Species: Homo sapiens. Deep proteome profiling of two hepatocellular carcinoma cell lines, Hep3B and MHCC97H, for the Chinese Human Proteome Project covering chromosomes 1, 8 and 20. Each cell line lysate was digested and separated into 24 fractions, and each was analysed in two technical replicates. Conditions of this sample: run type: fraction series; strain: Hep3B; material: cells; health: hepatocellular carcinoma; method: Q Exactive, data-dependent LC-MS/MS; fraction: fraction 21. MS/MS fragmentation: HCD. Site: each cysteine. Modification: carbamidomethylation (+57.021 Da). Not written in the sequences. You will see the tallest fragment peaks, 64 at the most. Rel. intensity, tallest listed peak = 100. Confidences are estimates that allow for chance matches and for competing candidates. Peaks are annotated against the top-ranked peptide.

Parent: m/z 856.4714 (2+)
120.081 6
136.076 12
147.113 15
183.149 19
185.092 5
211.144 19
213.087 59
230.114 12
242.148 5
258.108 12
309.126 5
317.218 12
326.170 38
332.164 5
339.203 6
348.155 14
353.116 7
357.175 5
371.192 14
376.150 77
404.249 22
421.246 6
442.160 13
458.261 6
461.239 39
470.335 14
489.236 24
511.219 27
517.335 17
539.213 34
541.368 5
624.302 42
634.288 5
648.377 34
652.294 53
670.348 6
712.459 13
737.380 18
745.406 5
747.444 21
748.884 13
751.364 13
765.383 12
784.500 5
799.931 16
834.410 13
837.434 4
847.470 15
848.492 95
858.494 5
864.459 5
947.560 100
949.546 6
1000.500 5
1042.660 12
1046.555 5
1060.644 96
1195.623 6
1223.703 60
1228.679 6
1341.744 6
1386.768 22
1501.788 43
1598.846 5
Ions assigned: imm(Y) at 136.076; y1 at 147.113; a2 at 183.149; internal PD-CO at 185.092; b2 at 211.144; internal PD at 213.087; y3 at 317.218; b3 at 326.170; internal TVM at 332.164; internal PDY at 376.150; y4 at 404.249; internal DYY at 442.160; a4 at 461.239; b4 at 489.236; y5 at 517.335; internal PDYY at 539.213; a5 at 624.302; b5-H2O at 634.288; y6 at 648.377; b5 at 652.294; y7 at 747.444; internal PDYYLV at 751.364; b6 at 765.383; y14++ at 799.931; prec-H2O++ at 847.470; y8 at 848.492; b7 at 864.459; y9 at 947.560; b9-H2O at 1046.555; y10 at 1060.644; b10 at 1195.623; y11 at 1223.703; y12 at 1386.768; y13 at 1501.788; y14 at 1598.846
Best match: LPDYYLVTVMLSGIK (0.99)
Modifications: none
Elemental formula: C81H130N16O22S
Theoretical neutral mass: 1710.9266 Da
Mass error: +0.9 ppm
Explained intensity: 80%
Cleavages seen: 13 of 14
Taxon: Homo sapiens
Observed mass: 1710.928 Da